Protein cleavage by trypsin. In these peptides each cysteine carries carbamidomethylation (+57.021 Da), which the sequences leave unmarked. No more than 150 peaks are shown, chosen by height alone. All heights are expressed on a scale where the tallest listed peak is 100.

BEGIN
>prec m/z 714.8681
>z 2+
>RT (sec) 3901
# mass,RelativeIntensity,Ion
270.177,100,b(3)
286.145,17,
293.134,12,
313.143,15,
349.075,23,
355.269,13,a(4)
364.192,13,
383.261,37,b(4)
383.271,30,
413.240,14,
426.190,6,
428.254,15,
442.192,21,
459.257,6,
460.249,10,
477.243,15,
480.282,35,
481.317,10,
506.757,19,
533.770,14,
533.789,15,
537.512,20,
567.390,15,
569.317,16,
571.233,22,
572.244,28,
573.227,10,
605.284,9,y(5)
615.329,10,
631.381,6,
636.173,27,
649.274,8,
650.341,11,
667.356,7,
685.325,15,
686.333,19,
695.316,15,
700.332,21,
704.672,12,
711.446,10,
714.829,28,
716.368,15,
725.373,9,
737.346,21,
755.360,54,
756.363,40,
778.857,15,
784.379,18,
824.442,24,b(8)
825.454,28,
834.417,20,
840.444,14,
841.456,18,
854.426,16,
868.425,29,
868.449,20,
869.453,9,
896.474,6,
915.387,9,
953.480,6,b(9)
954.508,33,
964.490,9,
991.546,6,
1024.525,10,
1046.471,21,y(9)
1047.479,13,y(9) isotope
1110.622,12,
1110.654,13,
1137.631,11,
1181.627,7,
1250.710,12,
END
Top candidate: VAVIPTNEELAIC [firm, 99%]
PTMs: only the fixed ones
Molecular formula: C62H105N15O21S
Theoretical neutral mass: 1427.7330 Da
Matched intensity: 18%
Bonds covered: 4 of 12
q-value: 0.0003
Observed mass: 1427.722 Da
Cleavage: one end was not made by the enzyme
Order not fixed by the main ion series: V1-V3, P5-E8, L10-C13